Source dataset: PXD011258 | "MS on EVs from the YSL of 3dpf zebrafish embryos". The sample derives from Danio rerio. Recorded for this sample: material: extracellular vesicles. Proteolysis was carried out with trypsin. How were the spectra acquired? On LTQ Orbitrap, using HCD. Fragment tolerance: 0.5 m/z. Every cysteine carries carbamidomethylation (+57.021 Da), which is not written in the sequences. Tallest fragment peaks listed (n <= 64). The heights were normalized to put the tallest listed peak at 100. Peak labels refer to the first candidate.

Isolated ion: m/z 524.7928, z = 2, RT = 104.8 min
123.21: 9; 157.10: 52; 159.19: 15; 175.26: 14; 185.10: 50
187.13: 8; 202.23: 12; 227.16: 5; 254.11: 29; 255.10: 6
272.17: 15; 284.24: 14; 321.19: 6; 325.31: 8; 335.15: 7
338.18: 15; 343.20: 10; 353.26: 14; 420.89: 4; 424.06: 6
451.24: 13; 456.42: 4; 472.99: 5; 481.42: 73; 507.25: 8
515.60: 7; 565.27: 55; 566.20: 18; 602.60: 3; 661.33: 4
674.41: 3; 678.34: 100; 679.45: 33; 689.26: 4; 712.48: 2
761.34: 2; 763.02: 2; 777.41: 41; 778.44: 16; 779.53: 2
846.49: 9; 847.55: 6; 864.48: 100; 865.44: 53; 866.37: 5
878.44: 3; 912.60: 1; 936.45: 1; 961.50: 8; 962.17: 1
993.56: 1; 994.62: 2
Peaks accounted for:
* 157.10 = a2
* 175.26 = y1
* 185.10 = b2
* 254.11 = b3-H2O
* 272.17 = b3
* 321.19 = y2-NH3
* 338.18 = y2
* 343.20 = a4
* 353.26 = b4-H2O
* 451.24 = y3
* 481.42 = y8++
* 565.27 = y4
* 566.20 = y4 iso1
* 661.33 = y5-NH3
* 678.34 = y5
* 679.45 = y5 iso1
* 777.41 = y6
* 778.44 = y6 iso1
* 846.49 = y7-H2O or a8
* 864.48 = y7
* 865.44 = y7 iso1
* 961.50 = y8
Candidate peptides:
- SPSVLNLYR 99%
Molecular formula: C47H77N13O14 | Calculated monoisotopic mass: 1047.5713 Da | Precursor error: -0.2 ppm | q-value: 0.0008 | Organism: Danio rerio | Stretches of unproven order: none